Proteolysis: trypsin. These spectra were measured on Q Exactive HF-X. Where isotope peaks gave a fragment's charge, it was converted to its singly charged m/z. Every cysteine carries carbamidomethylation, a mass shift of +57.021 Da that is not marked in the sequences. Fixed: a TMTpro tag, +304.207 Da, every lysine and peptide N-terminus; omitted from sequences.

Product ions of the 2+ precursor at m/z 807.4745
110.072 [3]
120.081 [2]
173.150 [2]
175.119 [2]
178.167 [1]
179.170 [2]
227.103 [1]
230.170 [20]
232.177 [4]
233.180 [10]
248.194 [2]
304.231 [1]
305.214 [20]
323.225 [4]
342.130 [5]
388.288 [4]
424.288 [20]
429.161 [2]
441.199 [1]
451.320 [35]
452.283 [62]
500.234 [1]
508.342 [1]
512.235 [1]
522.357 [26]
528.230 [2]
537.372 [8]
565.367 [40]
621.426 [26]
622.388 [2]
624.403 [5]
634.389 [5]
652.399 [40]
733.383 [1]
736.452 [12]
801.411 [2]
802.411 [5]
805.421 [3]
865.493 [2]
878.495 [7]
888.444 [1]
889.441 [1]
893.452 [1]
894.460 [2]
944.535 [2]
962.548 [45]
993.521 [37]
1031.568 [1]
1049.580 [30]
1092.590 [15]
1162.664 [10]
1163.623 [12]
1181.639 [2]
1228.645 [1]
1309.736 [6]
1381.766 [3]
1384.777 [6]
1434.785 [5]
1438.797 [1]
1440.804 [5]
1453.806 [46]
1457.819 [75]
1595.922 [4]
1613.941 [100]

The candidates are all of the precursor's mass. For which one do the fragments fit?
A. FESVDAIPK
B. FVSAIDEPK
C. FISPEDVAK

Answer: C (FISPEDVAK).

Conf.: 0.99
Explained peaks:
- 120.081: Imm-F
- 227.103: int. PE
- 305.214: tag ion
- 342.130: int. PED
- 424.288: a1
- 429.161: int. SPED
- 441.199: int. PEDV
- 451.320: y1
- 452.283: b1
- 512.235: int. PEDVA
- 522.357: y2
- 537.372: a2
- 565.367: b2
- 621.426: y3
- 624.403: a3
- 634.389: b3-H2O
- 652.399: b3
- 736.452: y4
- 865.493: y5
- 878.495: b5
- 944.535: y6-H2O
- 962.548: y6
- 993.521: b6
- 1031.568: y7-H2O
- 1049.580: y7
- 1092.590: b7
- 1162.664: y8
- 1163.623: b8
- 1613.941: precursor